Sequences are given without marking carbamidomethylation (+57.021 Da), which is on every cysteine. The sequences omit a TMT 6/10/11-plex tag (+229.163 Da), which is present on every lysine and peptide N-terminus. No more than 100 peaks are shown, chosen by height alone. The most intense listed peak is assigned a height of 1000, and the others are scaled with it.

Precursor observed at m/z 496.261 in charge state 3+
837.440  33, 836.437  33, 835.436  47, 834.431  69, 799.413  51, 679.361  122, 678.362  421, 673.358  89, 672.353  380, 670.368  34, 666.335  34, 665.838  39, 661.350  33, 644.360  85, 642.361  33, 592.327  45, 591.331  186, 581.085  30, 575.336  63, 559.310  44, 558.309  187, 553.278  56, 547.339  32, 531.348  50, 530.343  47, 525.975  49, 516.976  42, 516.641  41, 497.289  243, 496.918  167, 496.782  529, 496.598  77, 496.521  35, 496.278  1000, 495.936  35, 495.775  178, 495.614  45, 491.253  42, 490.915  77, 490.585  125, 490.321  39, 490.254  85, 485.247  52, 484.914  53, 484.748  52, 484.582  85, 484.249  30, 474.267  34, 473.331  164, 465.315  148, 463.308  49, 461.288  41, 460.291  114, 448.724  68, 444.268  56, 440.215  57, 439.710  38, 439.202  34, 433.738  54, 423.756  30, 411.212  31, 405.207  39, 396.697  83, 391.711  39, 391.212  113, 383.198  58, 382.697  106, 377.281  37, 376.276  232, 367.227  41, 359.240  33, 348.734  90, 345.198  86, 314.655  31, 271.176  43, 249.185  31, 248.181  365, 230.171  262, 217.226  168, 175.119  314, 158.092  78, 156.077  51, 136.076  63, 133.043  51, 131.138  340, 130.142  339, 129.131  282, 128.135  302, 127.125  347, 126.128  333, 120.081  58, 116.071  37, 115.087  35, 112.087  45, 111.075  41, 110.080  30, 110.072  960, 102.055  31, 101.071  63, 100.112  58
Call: DVNNHSMTAIR
Posterior probability: 99%
Alternatives: none in contention
Modified residues: only the fixed ones; Molecular formula: C58[13C]4H104N19[15N]O20S; Calculated monoisotopic mass: 1485.7561 Da; Intensity explained: 51%; Backbone bonds with an ion: 9 of 10; Measured neutral mass: 1485.761 Da; Order taken from the database: A9-I10
Identified fragments: 110.072 is immonium H; 678.362 is y6; 672.353 is b4; 127.125 is reporter; 131.138 is reporter; 130.142 is reporter; 126.128 is reporter; 175.119 is y1; 128.135 is reporter; 129.131 is reporter; 230.171 is intact tag; 558.309 is b3; 591.331 is y5; 490.585 is precursor-NH3^3; 679.361 is y6 iso1; 460.291 is y4; 673.358 is b4 iso1; 345.198 is b1; 644.360 is a4; 490.254 is precursor-H2O^3; 396.697 is b5-NH3^2; 158.092 is y1-NH3; 490.915 is precursor-NH3^3 iso1; 448.724 is b6^2; 440.215 is b6-NH3^2; 444.268 is b2; 112.087 is immonium R-NH3; 559.310 is b3 iso1; 271.176 is y2-NH3; 491.253 is precursor-NH3^3 iso2; 111.075 is immonium H iso1; 405.207 is b5^2; 359.240 is y3

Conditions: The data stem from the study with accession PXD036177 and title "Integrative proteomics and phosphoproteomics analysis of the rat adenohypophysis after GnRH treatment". The sample analysed here came from Rattus norvegicus. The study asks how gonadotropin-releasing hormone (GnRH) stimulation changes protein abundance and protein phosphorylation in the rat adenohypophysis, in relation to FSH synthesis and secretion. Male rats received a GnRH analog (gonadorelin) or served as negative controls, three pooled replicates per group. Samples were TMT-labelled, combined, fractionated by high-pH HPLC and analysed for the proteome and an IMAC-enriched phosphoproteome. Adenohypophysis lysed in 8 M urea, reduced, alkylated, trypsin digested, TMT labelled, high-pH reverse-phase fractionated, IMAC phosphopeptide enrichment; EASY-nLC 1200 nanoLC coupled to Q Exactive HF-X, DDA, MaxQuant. The sample: material: adenohypophysis; multiplexed conditions: negative control and GnRH (gonadorelin) treated. The digestion used trypsin. Fragment ions were generated by HCD.